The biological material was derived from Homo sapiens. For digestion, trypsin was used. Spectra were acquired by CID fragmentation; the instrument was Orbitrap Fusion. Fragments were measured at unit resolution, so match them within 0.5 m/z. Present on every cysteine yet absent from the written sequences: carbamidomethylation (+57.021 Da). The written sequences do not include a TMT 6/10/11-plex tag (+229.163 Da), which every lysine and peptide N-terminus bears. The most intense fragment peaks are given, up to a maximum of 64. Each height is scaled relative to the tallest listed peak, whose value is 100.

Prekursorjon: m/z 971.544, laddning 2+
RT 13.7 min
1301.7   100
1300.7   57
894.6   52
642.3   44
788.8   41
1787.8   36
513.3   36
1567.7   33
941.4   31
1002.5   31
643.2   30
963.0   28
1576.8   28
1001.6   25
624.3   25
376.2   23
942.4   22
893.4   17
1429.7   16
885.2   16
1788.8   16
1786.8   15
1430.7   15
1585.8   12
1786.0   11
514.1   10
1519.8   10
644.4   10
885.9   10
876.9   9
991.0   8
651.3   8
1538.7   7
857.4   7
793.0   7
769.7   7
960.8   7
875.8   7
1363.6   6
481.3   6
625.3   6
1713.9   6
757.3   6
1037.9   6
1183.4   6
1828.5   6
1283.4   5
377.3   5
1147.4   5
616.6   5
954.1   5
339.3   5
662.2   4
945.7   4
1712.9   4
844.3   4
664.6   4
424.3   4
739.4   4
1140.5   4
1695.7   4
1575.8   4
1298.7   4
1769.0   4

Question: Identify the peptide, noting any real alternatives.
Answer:
- HGGYKPSDEHK: very high

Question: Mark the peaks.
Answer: {"339.3": "a1", "376.2": "y1", "377.3": "y1 M+1", "424.3": "b2", "481.3": "b3", "513.3": "y2", "624.3": "y3-H2O", "642.3": "y3", "739.4": "y4-H2O", "757.3": "y4", "788.8": "y10++", "844.3": "y5", "941.4": "y6", "942.4": "y6 M+1", "1001.6": "b5", "1298.7": "y7", "1300.7": "b8", "1429.7": "b9", "1430.7": "b9 M+1", "1538.7": "a10", "1575.8": "y10"}

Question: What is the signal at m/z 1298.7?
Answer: m/z 1298.7 corresponds to y7, i.e. the last 7 residues (KPSDEHK), charge 1+.

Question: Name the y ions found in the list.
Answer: y1, y2, y3, y4, y5, y6, y7 and y10.

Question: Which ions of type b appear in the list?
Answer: b2, b3, b5, b8 and b9.